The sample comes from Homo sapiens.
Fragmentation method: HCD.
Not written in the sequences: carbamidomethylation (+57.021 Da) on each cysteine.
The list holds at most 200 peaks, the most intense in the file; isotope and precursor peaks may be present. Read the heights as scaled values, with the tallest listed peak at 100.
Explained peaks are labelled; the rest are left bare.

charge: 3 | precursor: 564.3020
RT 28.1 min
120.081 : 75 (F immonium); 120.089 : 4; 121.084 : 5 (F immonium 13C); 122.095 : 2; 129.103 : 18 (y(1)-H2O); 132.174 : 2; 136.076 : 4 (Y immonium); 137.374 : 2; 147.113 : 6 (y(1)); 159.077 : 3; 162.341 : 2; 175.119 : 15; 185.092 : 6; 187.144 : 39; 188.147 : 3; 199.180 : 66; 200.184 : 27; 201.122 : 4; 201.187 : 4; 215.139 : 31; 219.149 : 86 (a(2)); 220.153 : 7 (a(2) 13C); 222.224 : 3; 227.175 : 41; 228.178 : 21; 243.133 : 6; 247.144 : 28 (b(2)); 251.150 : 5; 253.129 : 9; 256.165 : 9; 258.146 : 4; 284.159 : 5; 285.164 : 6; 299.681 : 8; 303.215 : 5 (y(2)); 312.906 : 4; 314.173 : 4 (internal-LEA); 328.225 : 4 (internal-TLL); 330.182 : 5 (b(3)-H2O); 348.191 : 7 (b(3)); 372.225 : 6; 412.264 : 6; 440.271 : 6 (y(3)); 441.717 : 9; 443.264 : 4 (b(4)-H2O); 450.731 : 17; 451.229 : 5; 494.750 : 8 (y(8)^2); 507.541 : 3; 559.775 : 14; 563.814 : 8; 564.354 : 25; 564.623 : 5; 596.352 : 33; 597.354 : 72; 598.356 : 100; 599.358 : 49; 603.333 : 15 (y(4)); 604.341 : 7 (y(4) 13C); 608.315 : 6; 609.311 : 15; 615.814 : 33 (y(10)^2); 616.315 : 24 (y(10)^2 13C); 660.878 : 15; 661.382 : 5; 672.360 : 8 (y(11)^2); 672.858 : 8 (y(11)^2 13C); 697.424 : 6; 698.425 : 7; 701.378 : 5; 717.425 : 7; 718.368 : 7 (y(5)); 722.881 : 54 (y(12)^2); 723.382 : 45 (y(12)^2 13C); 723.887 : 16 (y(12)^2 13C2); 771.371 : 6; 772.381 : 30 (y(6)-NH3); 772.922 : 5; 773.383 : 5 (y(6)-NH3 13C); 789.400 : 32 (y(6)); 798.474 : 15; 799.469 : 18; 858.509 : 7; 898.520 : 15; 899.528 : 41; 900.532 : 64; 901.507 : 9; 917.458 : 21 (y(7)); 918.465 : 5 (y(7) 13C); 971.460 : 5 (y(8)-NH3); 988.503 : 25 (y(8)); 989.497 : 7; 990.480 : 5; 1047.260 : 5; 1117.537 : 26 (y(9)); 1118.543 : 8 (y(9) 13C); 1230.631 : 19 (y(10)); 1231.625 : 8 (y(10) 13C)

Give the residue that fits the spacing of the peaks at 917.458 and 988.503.
Delta = 71.045; match: alanine (A) (residue mass 71.037).

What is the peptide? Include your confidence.
1. FVTLLEAQADYHRK: firm

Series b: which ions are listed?
b2 and b3.

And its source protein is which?
Rho GTPase-activating protein 17 (ARHGAP17, Q68EM7), residues 212 to 225.

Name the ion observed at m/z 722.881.
The annotation at m/z 722.881 is y(12)^2, which stands for the last 12 residues (TLLEAQADYHRK), charge 2+.